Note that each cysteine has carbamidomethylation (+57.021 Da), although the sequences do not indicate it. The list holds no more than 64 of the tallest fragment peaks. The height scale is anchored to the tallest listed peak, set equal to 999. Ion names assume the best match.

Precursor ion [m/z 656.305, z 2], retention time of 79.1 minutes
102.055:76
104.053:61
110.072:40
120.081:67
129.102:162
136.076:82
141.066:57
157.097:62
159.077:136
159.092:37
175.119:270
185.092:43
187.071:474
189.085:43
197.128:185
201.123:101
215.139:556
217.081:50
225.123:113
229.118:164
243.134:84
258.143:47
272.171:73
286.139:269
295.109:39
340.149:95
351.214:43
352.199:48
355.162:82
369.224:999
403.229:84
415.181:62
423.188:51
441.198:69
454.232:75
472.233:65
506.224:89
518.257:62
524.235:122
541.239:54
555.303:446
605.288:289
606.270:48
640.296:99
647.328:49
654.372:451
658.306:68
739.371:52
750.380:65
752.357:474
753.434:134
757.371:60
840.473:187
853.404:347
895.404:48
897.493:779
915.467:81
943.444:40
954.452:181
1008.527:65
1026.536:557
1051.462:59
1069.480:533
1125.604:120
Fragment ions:
  175.119 y(1) +R
  403.229 y(3) +ID
  518.257 y(4) +D
  605.288 y(5) +S
  752.357 y(6) +F
  853.404 y(7) +T
  954.452 y(8) +T
  1069.480 y(9) +D
  243.134 b(2) +EI
  1051.462 y(9)-H2O
  225.123 b(2)-H2O
  340.149 b(3)-H2O
  441.198 b(4)-H2O
  102.055 a(1)
  215.139 a(2)
  120.081 immonium F
Interpretation: EIDTTFSDIDR (very strong)
Intensity explained: 32%
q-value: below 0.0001
Measured neutral mass: 1310.595 Da
Order not shown by the fragments: E1-I2, I9-D10
Likely co-fragmented peptide: GEVEGSVVWPPR, charge 2, m/z 656.33; its peaks: b(2) 187.071, y(2) 272.171, b(3) 286.139, y(3) 369.224, b(4) 415.181, y(4) 555.303, y(5) 654.372, b(7) 658.306, b(8) 757.371, y(7) 840.473, y(8) 897.493, y(9) 1026.536, y(10) 1125.604

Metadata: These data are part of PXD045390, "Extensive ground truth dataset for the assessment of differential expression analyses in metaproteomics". Digest: trypsin. Instrument used: Orbitrap Exploris 480. Fragmentation used: HCD.